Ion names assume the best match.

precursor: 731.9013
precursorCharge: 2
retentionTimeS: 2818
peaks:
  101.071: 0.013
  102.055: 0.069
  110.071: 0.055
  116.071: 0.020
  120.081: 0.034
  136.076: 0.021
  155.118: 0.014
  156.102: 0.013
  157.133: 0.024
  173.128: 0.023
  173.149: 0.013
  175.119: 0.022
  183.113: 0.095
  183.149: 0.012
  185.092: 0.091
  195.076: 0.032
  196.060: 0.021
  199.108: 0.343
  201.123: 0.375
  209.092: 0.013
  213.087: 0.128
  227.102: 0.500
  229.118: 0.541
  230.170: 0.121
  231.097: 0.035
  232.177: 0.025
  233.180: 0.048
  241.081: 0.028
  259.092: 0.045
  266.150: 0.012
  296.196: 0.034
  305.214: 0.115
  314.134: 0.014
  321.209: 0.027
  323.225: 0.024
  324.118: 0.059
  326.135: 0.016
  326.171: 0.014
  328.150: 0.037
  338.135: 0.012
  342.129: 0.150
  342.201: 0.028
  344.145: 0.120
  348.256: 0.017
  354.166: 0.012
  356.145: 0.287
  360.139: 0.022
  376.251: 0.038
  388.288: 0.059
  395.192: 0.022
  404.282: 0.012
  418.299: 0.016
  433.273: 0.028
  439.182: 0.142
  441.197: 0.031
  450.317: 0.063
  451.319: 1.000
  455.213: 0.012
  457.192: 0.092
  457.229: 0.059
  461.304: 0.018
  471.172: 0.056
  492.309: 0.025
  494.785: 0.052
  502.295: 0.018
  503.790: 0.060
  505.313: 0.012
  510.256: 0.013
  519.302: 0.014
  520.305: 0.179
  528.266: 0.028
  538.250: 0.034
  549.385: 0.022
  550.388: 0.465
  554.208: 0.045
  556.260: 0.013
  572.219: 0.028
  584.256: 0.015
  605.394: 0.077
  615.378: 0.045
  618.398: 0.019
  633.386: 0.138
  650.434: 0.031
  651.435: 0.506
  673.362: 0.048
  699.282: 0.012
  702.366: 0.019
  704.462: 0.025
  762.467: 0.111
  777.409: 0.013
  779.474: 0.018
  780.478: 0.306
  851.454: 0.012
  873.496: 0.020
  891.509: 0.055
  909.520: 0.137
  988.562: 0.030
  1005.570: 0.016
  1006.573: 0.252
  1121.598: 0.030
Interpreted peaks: 451.319 y1 | 550.388 y2 | 651.435 y3 | 780.478 y4 | 909.520 y5 | 1006.573 y6 | 503.790 y6 2+ | 1121.598 y7 | 229.118 b2 | 342.201 b3 | 457.229 b4 | 762.467 y4-H2O | 891.509 y5-H2O | 988.562 y6-H2O | 494.785 y6-H2O 2+ | 201.123 a2 | 185.092 internal-DP-CO | 199.108 internal-PE-CO | 209.092 internal-PE-H2O | 213.087 internal-DP | 227.102 internal-PE | 231.097 internal-ET | 241.081 internal-EE-H2O | 259.092 internal-EE | 324.118 internal-DPE-H2O | 326.171 internal-IDP | 338.135 internal-PEE-H2O | 342.129 internal-DPE | 344.145 internal-DID | 356.145 internal-PEE | 360.139 internal-EET | 441.197 internal-DIDP | 455.213 internal-IDPE | 457.192 internal-PEET | 471.172 internal-DPEE | 556.260 internal-PEETV | 102.055 imm. E | 305.214 cleaved tag
Top candidate: IDIDPEETVK[TMTpro] [0.99]
Molecular formula: C58[13C]7H108N12[15N]2O23; Monoisotopic mass: 1461.7887 Da; Precursor error: -0.5 ppm; Explained intensity: 75%; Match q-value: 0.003; Species: Homo sapiens

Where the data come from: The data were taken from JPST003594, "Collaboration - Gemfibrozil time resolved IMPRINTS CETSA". The specimen is from Homo sapiens. Conditions of this sample: strain: PC3; fraction: 17. Digestion enzyme: trypsin. Instrument used: Q Exactive. Fragmentation used: HCD.